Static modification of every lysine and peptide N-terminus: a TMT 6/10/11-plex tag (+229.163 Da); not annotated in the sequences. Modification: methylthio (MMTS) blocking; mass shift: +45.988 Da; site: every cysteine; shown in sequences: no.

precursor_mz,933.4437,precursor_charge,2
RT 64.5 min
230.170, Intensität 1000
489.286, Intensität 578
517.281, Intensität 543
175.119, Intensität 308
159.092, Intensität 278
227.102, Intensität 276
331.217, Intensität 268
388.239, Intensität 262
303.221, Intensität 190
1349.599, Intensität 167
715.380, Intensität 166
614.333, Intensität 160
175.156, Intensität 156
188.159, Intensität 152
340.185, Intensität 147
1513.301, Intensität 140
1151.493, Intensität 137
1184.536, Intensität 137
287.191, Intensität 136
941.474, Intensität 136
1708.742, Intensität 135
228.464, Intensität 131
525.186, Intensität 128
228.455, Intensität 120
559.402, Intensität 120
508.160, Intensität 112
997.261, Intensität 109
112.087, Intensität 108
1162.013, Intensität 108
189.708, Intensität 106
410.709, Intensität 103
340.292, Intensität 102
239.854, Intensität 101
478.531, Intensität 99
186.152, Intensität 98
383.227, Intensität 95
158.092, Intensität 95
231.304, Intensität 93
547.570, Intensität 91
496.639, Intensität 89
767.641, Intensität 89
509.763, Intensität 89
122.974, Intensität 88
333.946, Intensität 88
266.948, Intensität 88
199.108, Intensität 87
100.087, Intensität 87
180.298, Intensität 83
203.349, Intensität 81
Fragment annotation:
112.087 immonium R-NH3
158.092 y1-NH3
159.092 immonium W
175.119 y1
199.108 internal PT
227.102 internal EP
230.170 cleaved tag
303.221 a1
331.217 b1
340.185 internal PEI
388.239 b2
489.286 a3
508.160 y5-NH3
517.281 b3
525.186 y5
614.333 b4
715.380 b5
941.474 b7
1151.493 y10
1349.599 y12
Matches:
1) TGEPTPEITWSCGGR, secure
Mods: only the fixed ones
Monoisotopic mass: 1864.8651 Da
Precursor error: +4.2 ppm
Cleavages seen: 8 of 14
Protein's organism: Oryctolagus cuniculus
Precursor neutral mass: 1864.873 Da
Specificity: one end was not made by the enzyme

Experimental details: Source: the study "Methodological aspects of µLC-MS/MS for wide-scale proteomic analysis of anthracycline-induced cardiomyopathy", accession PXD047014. This sample is of Oryctolagus cuniculus origin. Conditions of this sample: strain: New Zealand White; material: left ventricular myocardium; tmt channels: daunorubicin-treated and saline control, 3 animals each. Cleavage enzyme: trypsin. Acquired on Q Exactive with HCD.